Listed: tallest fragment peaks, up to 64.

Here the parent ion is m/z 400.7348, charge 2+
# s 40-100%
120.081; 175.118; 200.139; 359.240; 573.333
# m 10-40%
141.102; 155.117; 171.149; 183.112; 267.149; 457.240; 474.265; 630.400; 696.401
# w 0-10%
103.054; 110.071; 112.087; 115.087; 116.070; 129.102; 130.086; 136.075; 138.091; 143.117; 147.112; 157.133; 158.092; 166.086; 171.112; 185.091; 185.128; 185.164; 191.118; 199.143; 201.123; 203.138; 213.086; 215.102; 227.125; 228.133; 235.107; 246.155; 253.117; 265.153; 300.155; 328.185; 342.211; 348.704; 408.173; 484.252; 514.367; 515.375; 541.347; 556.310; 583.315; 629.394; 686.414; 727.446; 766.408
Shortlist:
#1 NIVDLAR	99%
Mods: none
Molecular formula: C34H61N11O11
Calculated monoisotopic mass: 799.4552 Da
Bonds covered: 6 of 6
From protein: Cyclic nucleotide-binding domain-containing protein (HMPREF9195_00482, A0AA87NSR7)
Peak assignments:
a2 200.139
y5 573.333
y3 359.240
y1 175.118
y4 474.265
y4-17 457.240
y1-17 158.092
b2 228.133
y2 246.155
internal IVD 328.185
internal VD 215.102
internal LA 185.128
y3-17 342.211
imm R-17 112.087
y5-17 556.310
internal LA-28 157.133
internal DLA 300.155
y6 686.414

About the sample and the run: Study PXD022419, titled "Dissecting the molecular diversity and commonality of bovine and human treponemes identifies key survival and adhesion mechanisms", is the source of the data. Sample details: material: cell pellet. Proteolysis: trypsin. Acquisition instrument: Q Exactive.